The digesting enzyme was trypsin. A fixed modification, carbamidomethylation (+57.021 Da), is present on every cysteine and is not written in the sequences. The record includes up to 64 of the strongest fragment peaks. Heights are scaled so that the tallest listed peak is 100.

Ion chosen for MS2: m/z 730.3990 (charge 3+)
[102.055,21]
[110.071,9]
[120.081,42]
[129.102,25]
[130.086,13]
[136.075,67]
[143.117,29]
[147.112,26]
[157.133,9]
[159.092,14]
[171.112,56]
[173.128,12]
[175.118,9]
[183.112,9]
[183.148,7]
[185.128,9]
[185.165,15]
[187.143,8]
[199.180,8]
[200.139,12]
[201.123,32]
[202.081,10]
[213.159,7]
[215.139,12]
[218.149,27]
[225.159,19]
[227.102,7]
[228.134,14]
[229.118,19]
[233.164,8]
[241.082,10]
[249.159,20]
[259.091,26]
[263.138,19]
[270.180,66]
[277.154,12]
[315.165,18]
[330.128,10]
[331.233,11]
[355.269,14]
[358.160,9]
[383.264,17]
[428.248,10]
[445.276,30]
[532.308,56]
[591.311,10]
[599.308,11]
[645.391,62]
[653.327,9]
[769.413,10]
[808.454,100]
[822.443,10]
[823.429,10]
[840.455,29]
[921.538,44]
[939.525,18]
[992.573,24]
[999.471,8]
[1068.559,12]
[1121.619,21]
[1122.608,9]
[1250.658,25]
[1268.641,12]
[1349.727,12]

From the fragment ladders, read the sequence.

The precursor's neutral mass is 2188.175 Da, given m/z 730.3990 and charge 3+.

The y ions, taken from the C-terminus, build up from water plus a proton (19.018):
y1 147.112: +128.094 = K
y2 218.149: +71.037 = A
y3 331.233: +113.084 = L/I
y4 445.276: +114.043 = N
y5 532.308: +87.032 = S
y6 645.391: +113.083 = L/I
y7 808.454: +163.063 = Y
y8 921.538: +113.084 = L/I
y9 992.573: +71.035 = A
y10 1121.619: +129.046 = E
y11 1250.658: +129.039 = E
y12 1349.727: +99.069 = V
MH+ - last y ion: 839.46 = an open gap

From a start of one proton (1.007), the b ions read from the N-terminal end:
b2 171.112: +170.105 = a gap consistent with A + V, or G + L/I
b3 270.180: +99.068 = V
b4 383.264: +113.084 = L/I
b? 769.413: +386.149 = an open gap
b? 840.455: +71.042 = A
b? 939.525: +99.070 = V
b? 1068.559: +129.034 = E
b? 1268.641: +200.082 = a gap consistent with A + E

Putting the steps together: [170.105 Da]VL[386.149 Da]AVEEALYLSNLAK. This is not a full sequence. Leu and Ile weigh the same, so both are written L.

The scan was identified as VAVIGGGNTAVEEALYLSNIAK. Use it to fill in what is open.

VA weighs 170.106, for the gap of 170.105.
GGGNT weighs 386.155, for the gap of 386.149.
Its calculated mass is 2188.174 Da, and the precursor gives 2188.175.

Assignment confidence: 99%
What each peak is: 147.112 y1, 218.149 y2, 331.233 y3, 445.276 y4, 532.308 y5, 645.391 y6, 808.454 y7, 921.538 y8, 992.573 y9, 1121.619 y10, 1250.658 y11, 1349.727 y12, 171.112 b2, 270.180 b3, 383.264 b4, 769.413 b9, 840.455 b10, 939.525 b11, 1068.559 b12, 1268.641 b14, 129.102 y1-18, 130.086 y1-17, 200.139 y2-18, 201.123 y2-17, 428.248 y4-17, 822.443 b10-18, 823.429 b10-17, 143.117 a2, 355.269 a4, 157.133 internal AL-28, 185.128 internal AL, 185.165 internal VI-28, 202.081 internal SN, 213.159 internal VI, 228.134 internal NI, 229.118 internal VE, 241.082 internal EE-18, 249.159 internal LY-28, 259.091 internal EE, 277.154 internal LY, 315.165 internal LSN, 330.128 internal EEA, 358.160 internal VEE, 102.055 Imm-E, 136.075 Imm-Y